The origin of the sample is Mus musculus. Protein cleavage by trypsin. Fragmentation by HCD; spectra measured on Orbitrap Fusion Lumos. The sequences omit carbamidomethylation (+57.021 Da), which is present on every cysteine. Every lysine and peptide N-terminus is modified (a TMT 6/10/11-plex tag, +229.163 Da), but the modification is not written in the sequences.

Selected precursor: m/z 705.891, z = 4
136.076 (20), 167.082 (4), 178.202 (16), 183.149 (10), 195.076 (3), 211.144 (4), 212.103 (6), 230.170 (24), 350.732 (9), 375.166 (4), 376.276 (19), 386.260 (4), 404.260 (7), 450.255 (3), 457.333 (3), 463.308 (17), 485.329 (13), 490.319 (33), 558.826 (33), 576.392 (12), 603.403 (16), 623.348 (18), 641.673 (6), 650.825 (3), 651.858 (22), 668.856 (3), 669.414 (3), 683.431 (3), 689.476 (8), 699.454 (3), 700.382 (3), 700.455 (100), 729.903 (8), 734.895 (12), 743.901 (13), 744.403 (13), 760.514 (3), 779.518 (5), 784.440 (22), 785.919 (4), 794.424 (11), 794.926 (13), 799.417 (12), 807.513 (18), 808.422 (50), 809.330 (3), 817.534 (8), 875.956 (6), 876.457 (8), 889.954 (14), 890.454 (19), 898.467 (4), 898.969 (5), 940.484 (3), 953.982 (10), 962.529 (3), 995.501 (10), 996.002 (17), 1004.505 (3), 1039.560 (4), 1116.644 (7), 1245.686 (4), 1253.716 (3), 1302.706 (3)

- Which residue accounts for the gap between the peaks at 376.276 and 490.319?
  Measured gap 114.043 versus residue mass 114.043: a match to asparagine (N).

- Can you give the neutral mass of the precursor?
  Multiplying (m/z − 1.00728) by 4 gives a neutral mass of 2819.535 Da.

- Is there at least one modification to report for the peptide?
  No modifications to list.

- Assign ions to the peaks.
  700.455: y4+ | 808.422: b11++ | 558.826: b6++ | 490.319: y2+ | 230.170: whole tag | 651.858: b8++ | 136.076: immonium Y | 890.454: b12++ iso1 | 376.276: y1+ | 623.348: b7++ | 807.513: b3+ | 996.002: b14-NH3++ | 603.403: y3+ | 889.954: b12++ | 744.403: b10++ iso1 | 743.901: b10++ | 799.417: b11-H2O++ | 734.895: b10-H2O++ | 183.149: internal IP-CO | 953.982: b13++ | 995.501: b14-H2O++ | 350.732: y4++ | 404.260: b3++ | 1116.644: b6+ | 779.518: a3+ | 1245.686: b7+ | 211.144: internal IP | 700.382: b9++ | 683.431: y4-NH3+ | 1004.505: b14++ | 450.255: b2+ | 1302.706: b8+

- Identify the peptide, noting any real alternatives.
  GYKPPDEGPSEYQTIPLNK (firm)
Further peaks fit a co-eluting peptide: VGVPSDPSANM[Oxidation]GALISK [z=3] - 386.260: b2+ | 463.308: y2+ | 485.329: b3+ | 576.392: y3+ | 669.414: b5+ | 689.476: y4+ | 760.514: y5+ | 784.440: b6+ | 817.534: y6+ | 1039.560: b9+